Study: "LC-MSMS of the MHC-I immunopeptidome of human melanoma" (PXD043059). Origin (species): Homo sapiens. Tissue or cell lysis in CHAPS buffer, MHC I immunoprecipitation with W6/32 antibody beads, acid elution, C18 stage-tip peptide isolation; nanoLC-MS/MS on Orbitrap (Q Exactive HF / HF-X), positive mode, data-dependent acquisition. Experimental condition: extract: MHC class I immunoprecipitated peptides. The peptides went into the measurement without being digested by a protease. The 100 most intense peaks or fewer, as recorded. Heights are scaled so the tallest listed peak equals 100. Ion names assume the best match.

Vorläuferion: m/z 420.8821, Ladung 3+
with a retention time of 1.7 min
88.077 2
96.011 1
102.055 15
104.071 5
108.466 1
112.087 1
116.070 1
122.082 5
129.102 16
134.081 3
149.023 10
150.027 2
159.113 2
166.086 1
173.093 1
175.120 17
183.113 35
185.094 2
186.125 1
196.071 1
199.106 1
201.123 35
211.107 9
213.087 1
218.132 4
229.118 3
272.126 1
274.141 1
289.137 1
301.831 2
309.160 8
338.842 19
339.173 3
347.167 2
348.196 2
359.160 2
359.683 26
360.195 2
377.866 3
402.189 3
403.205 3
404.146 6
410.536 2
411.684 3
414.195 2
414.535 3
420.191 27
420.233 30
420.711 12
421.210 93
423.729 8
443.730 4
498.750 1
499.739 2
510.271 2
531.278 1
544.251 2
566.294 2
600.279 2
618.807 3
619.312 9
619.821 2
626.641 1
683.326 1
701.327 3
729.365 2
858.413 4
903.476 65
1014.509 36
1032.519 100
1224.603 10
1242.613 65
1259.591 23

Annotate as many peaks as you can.
175.120 y1, 347.167 y3, 309.160 y6^2+, 359.683 y7^2+, 423.729 y8^2+, 903.476 y9, 301.831 y9^3+, 1032.519 y10, 566.294 y11^2+, 377.866 y11^3+, 229.118 b2, 600.279 y6-NH3, 701.327 y7-NH3, 443.730 y9-NH3^2+, 1014.509 y10-H2O, 211.107 b2-H2O, 102.055 a1, 201.123 a2, 186.125 int. GK, 112.087 immonium R-NH3

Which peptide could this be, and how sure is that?
EVEGKTGGRGDR (confident)